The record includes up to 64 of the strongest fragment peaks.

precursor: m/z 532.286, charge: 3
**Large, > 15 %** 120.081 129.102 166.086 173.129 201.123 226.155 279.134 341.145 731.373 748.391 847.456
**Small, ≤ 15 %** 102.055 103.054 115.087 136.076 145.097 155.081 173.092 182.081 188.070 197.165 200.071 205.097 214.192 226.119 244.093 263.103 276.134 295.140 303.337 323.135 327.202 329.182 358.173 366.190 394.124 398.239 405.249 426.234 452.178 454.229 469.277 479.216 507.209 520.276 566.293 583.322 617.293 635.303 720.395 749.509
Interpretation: KLYDDLVPKTAANF (prob. 0.90)
Molecular formula: C74H115N17O22
Neutral mass: 1593.836 Da
Order not fixed by the main ion series: K1-Y3, P8-N13
Assigned peaks: 166.09 = y1+, 405.25 = b3+, 520.28 = b4+, 635.30 = b5+, 748.39 = b6+, 847.46 = b7+, 263.10 = y2-NH3+, 617.29 = b5-H2O+, 214.19 = a2+, 720.40 = a6+, 327.20 = PKT internal, 358.17 = TAAN internal, 394.12 = YDD internal, 398.24 = PKTA internal, 469.28 = PKTAA internal, 507.21 = LYDD internal, 583.32 = PKTAAN internal, 120.08 = imm. F, 136.08 = imm. Y

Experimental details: Material from Macrostomum lignano was analysed. Enzymatic digestion was performed using chymotrypsin. Tandem mass spectra were obtained on Q Exactive by means of HCD fragmentation.